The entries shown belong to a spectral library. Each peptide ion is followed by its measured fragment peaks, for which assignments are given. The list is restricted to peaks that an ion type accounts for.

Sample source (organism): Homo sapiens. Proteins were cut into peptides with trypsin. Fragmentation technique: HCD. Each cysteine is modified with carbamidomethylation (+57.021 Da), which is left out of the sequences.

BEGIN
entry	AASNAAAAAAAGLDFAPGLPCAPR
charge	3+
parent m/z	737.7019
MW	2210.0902
<p m="120.081" h="58"/> (imm(F))
<p m="143.081" h="5"/> (b2)
<p m="155.081" h="17"/> (internal-PG)
<p m="171.113" h="4"/> (internal-GL)
<p m="201.123" h="7"/> (internal-LD-28)
<p m="214.118" h="5"/> (internal-AAA)
<p m="229.117" h="4"/> (internal-LD)
<p m="268.164" h="11"/> (internal-PGL)
<p m="272.170" h="4"/> (y2)
<p m="286.138" h="10"/> (internal-GLD)
<p m="300.648" h="10"/> (y5^2)
<p m="344.155" h="5"/> (b4)
<p m="357.174" h="8"/> (internal-AGLD)
<p m="415.192" h="8"/> (b5)
<p m="434.227" h="25"/> (y8^2)
<p m="469.204" h="5"/> (b6-17)
<p m="486.226" h="7"/> (b6)
<p m="540.239" h="6"/> (b7-17)
<p m="557.265" h="7"/> (b7)
<p m="583.269" h="4"/> (y5-17)
<p m="600.290" h="49"/> (y5)
<p m="611.271" h="6"/> (b8-17)
<p m="628.302" h="9"/> (b8)
<p m="682.314" h="6"/> (b9-17)
<p m="699.338" h="13"/> (b9)
<p m="713.371" h="5"/> (y6)
<p m="753.349" h="4"/> (b10-17)
<p m="841.417" h="9"/> (b11)
<p m="867.446" h="100"/> (y8)
<p m="898.433" h="11"/> (b12)
<p m="938.484" h="15"/> (y9)
<p m="1085.548" h="6"/> (y10)
<p m="1126.543" h="8"/> (b14)
<p m="1200.586" h="6"/> (y11)
END
Chance of being right: 99%

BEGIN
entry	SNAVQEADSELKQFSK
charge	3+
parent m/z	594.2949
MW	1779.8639
<p m="120.081" h="7"/> (imm(F))
<p m="129.102" h="33"/> (y1-18)
<p m="147.113" h="15"/> (y1)
<p m="185.056" h="18"/> (b2-17)
<p m="202.082" h="100"/> (b2)
<p m="216.134" h="6"/> (y2-18)
<p m="234.145" h="13"/> (y2)
<p m="256.092" h="8"/> (b3-17)
<p m="273.119" h="57"/> (b3)
<p m="381.213" h="19"/> (y3)
<p m="483.765" h="22"/> (y8^2)
<p m="492.249" h="8"/> (y4-17)
<p m="509.270" h="23"/> (y4)
<p m="576.798" h="14"/> (y10^2)
<p m="632.313" h="6"/> (y11-18^2)
<p m="637.368" h="18"/> (y5)
<p m="641.328" h="6"/> (y11^2)
<p m="696.345" h="27"/> (y12-18^2)
<p m="696.837" h="68"/> (y12-17^2)
<p m="705.350" h="14"/> (y12^2)
<p m="750.449" h="15"/> (y6)
<p m="754.886" h="15"/> (y13^2)
<p m="966.529" h="19"/> (y8)
<p m="1081.546" h="15"/> (y9)
<p m="1152.603" h="8"/> (y10)
<p m="1263.620" h="6"/> (y11-18)
<p m="1281.633" h="7"/> (y11)
END
Chance of being right: 99%

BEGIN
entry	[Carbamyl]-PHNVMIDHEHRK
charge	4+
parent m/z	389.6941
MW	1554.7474
<p m="129.102" h="15"/> (y1-18)
<p m="130.087" h="5"/> (y1-17)
<p m="147.113" h="7"/> (y1)
<p m="225.098" h="6"/> (internal-DH-28)
<p m="249.099" h="5"/> (internal-HE-18)
<p m="252.109" h="10"/> (internal-HN)
<p m="253.093" h="18"/> (internal-DH)
<p m="267.109" h="8"/> (internal-HE)
<p m="278.125" h="33"/> (b2)
<p m="303.215" h="7"/> (y2)
<p m="344.687" h="5"/> (y5-18^2)
<p m="353.691" h="78"/> (y5^2)
<p m="364.173" h="16"/> (a3)
<p m="366.177" h="9"/> (internal-IDH)
<p m="392.168" h="98"/> (b3)
<p m="402.198" h="13"/> (y6-18^2)
<p m="411.204" h="54"/> (y6^2)
<p m="440.273" h="40"/> (y3)
<p m="458.741" h="26"/> (y7-18^2)
<p m="463.242" h="13"/> (a4)
<p m="467.747" h="88"/> (y7^2)
<p m="474.208" h="7"/> (b4-17)
<p m="491.236" h="100"/> (b4)
<p m="524.261" h="5"/> (y8-18^2)
<p m="533.267" h="26"/> (y8^2)
<p m="569.316" h="36"/> (y4)
<p m="622.277" h="7"/> (b5)
<p m="706.376" h="20"/> (y5)
<p m="821.403" h="17"/> (y6)
END
Chance of being right: 99%

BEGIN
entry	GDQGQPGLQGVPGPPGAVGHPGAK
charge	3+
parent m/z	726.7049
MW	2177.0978
<p m="129.103" h="58"/> (y1-18)
<p m="130.087" h="37"/> (y1-17)
<p m="147.113" h="54"/> (y1)
<p m="173.056" h="19"/> (b2)
<p m="226.119" h="17"/> (internal-PGA)
<p m="268.166" h="8"/> (internal-PGL)
<p m="283.104" h="7"/> (b3-18)
<p m="285.155" h="17"/> (internal-QGV)
<p m="301.115" h="7"/> (b3)
<p m="340.125" h="14"/> (b4-18)
<p m="341.109" h="7"/> (b4-17)
<p m="358.137" h="17"/> (b4)
<p m="372.225" h="94"/> (y4)
<p m="396.225" h="41"/> (internal-QPGL)
<p m="453.247" h="20"/> (internal-PGLQG)
<p m="468.187" h="18"/> (b5-18)
<p m="469.172" h="13"/> (b5-17)
<p m="486.194" h="7"/> (b5)
<p m="494.275" h="34"/> (y11^2)
<p m="519.270" h="16"/> (internal-PGAVGH)
<p m="552.314" h="34"/> (internal-PGLQGV)
<p m="566.309" h="24"/> (y6)
<p m="571.311" h="14"/> (y13^2)
<p m="665.373" h="15"/> (y7)
<p m="793.437" h="18"/> (y9)
<p m="890.485" h="46"/> (y10)
<p m="987.539" h="17"/> (y11)
<p m="1141.617" h="100"/> (y13)
END
Chance of being right: 99%

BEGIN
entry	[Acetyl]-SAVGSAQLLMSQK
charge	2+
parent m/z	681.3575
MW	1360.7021
<p m="129.102" h="50"/> (y1-18)
<p m="130.086" h="21"/> (y1-17)
<p m="147.113" h="39"/> (y1)
<p m="183.076" h="24"/> (b2-18)
<p m="201.087" h="20"/> (b2)
<p m="228.134" h="85"/> (internal-AVG)
<p m="257.161" h="11"/> (y2-18)
<p m="258.144" h="26"/> (y2-17)
<p m="272.160" h="49"/> (a3)
<p m="275.171" h="18"/> (y2)
<p m="300.155" h="100"/> (b3)
<p m="344.159" h="13"/> (internal-GSAQ)
<p m="347.139" h="14"/> (internal-MSQ)
<p m="357.176" h="45"/> (b4)
<p m="426.197" h="43"/> (b5-18)
<p m="444.212" h="15"/> (b5)
<p m="493.250" h="45"/> (y4)
<p m="497.242" h="18"/> (b6-18)
<p m="515.253" h="17"/> (b6)
END
Chance of being right: 99%